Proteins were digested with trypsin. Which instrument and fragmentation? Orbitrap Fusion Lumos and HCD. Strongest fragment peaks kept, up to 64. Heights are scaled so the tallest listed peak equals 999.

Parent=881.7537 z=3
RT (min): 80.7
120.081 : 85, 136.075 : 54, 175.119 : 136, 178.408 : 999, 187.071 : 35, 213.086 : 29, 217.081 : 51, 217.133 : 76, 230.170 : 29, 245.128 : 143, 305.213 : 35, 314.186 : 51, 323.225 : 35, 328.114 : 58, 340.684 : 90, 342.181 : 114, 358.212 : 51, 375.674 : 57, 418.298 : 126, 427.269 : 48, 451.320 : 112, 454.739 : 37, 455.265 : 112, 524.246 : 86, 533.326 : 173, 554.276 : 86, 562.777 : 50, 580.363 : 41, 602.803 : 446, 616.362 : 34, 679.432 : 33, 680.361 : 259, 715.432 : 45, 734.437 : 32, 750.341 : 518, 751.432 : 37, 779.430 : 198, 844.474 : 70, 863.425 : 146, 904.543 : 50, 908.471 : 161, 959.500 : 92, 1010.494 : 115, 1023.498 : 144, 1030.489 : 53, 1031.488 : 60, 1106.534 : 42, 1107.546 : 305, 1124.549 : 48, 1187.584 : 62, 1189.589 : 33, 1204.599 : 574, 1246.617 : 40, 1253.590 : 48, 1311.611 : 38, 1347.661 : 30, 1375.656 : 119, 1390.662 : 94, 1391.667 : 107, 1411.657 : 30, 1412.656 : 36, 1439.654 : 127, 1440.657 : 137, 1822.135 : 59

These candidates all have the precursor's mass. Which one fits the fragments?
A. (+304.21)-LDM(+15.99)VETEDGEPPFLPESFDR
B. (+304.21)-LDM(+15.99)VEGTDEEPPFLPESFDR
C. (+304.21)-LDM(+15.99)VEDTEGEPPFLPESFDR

The peptide is (+304.21)-LDM(+15.99)VEDTEGEPPFLPESFDR (C). Per candidate, the matched b and y ions number 18 for A, 16 for B and 20 for C.

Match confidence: 0.99
Marked peaks: 120.081: immonium F; 175.119: y_1; 187.071: internal EG; 217.081: internal DT; 217.133: internal PF-CO; 245.128: internal PF; 305.213: whole tag; 342.181: internal PPF; 358.212: internal PFL; 375.674: y_6²⁺; 418.298: b_1; 455.265: internal PPFL; 524.246: y_4; 533.326: b_2; 554.276: y_9²⁺; 602.803: y_10²⁺; 616.362: b_3-CH4SO; 680.361: b_3; 715.432: b_4-CH4SO; 750.341: y_6; 751.432: a_4; 779.430: b_4; 844.474: b_5-CH4SO; 863.425: y_7; 908.471: b_5; 959.500: b_6-CH4SO; 1010.494: y_8; 1023.498: b_6; 1106.534: b_7-H2O; 1107.546: y_9; 1124.549: b_7; 1189.589: b_8-CH4SO; 1204.599: y_10; 1246.617: b_9-CH4SO; 1253.590: b_8; 1375.656: b_10-CH4SO; 1390.662: y_12; 1391.667: y_12 isotope; 1411.657: a_10; 1412.656: a_10 isotope; 1439.654: b_10; 1440.657: b_10 isotope